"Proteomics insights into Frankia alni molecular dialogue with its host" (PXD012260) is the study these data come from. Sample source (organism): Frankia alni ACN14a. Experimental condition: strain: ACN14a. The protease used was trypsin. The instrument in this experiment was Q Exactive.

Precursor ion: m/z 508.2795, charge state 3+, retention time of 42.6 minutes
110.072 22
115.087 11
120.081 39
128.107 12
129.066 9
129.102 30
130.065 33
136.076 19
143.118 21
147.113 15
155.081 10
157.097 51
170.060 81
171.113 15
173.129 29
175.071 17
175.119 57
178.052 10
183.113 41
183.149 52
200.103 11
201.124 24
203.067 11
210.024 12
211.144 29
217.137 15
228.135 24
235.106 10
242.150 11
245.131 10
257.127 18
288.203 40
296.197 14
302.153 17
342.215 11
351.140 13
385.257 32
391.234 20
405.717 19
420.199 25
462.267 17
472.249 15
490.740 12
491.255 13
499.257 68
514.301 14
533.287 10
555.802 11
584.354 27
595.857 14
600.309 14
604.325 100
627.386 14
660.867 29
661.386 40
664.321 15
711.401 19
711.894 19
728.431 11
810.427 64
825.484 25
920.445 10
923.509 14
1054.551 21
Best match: VGAAGIMLPNHAPFK
Confidence: secure, 99%
Modifications: none | Chemical formula: C70H111N19O17S | Monoisotopic mass: 1521.8126 Da | Precursor mass error: +2.7 ppm | Backbone bonds with an ion: 8 of 14 | From protein: Monooxygenase with luciferase-like ATPase activity (FRAAL4024, Q0RIK2) | Residues: 78-92 | Protein's organism: Frankia alni
Peak labels:
* 147.11 = y1
* 391.23 = y3
* 462.27 = y4
* 810.43 = y7
* 405.72 = y7++
* 923.51 = y8
* 1054.55 = y9
* 157.10 = b2
* 228.14 = b3
* 129.10 = a2
* 200.10 = internal GAA
* 242.15 = internal AGI
* 257.13 = internal GAAG
* 302.15 = internal GIM
* 420.20 = internal PNHA
* 664.32 = internal PNHAPF
* 110.07 = immonium H
* 120.08 = immonium F